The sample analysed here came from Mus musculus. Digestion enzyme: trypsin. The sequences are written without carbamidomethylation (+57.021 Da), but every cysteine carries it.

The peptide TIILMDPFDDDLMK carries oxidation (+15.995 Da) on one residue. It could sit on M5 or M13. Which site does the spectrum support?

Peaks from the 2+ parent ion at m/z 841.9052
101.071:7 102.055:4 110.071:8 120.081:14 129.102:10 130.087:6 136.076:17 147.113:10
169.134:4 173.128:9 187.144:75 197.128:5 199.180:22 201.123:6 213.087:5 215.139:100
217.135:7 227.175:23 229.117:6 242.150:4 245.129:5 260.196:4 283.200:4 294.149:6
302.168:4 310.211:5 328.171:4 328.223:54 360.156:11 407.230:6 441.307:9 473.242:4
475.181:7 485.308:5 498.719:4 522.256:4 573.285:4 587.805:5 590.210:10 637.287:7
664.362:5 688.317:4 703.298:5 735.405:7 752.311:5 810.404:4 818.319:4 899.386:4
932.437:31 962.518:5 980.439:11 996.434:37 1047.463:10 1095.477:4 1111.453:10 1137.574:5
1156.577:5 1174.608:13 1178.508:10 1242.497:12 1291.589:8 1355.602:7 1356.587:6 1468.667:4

Site assignment: M13 (TIILMDPFDDDLM(ox)K). Evidence: y5 at 637.287, y8 at 996.434 and y9 at 1111.453. Fits M13. Does not fit M5.

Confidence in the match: 99%
Identified fragments:
120.081	Imm-F
129.102	y1-18
130.087	y1-17
147.113	y1
187.144	a2
197.128	b2-18
199.180	II-28 internal
201.123	DL-28 internal
213.087	DP internal
215.139	b2
217.135	PF-28 internal
227.175	II internal
229.117	DL internal
245.129	PF internal
294.149	y2
310.211	b3-18
328.223	b3
360.156	LMD internal
407.230	y3
441.307	b4
473.242	ILMD internal
475.181	DPFD internal
498.719	y8^2
522.256	y4
573.285	y5-64
590.210	PFDDD internal
637.287	y5
688.317	y6-64
752.311	y6
899.386	y7
932.437	y8-64
996.434	y8
1047.463	y9-64
1111.453	y9
1178.508	y10-64
1242.497	y10
1291.589	y11-64
1355.602	y11
1468.667	y12